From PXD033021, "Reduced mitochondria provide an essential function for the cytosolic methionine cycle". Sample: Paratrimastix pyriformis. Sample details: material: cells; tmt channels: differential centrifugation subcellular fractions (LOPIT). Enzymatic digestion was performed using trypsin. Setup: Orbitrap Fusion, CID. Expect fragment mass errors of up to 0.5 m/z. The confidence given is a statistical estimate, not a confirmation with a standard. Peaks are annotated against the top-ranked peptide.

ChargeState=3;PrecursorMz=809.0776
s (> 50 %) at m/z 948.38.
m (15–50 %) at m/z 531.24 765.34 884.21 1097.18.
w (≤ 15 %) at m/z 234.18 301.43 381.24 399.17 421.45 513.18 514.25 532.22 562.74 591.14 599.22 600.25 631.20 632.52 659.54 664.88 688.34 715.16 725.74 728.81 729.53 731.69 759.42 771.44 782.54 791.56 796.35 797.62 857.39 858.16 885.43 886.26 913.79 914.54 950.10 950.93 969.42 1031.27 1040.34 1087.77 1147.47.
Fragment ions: y2 234.18, y5 531.24, y6 659.54, y17++ 950.10, b6++ 421.45, b8++ 562.74, b10++ 664.88, b12++ 728.81, b14++ 884.21, b15++ 948.38, y5-NH3 514.25, y5 isotope 532.22
Candidates:
#1 (tmt)-APEASRPWGFGAYFQPSITN (very strong)
PTMs: a TMT 6/10/11-plex tag on the N-terminus; Chemical formula: C110[13C]4H162N27[15N]O31; Monoisotopic mass: 2424.2065 Da; Intensity explained: 58%; Bond coverage: 8 of 19; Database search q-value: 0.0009; Protein match: HECT E3 ubiquitin ligase (PAPYR_11101, A0ABQ8U8Q8); Location: 2882-2901; Organism: Paratrimastix pyriformis; Termini: one end was not made by the enzyme; Order taken from the database: A1-E3, A4-R6, P7-W8, G9-F10, G11-A12, Y13-F14, P16-I18, T19-N20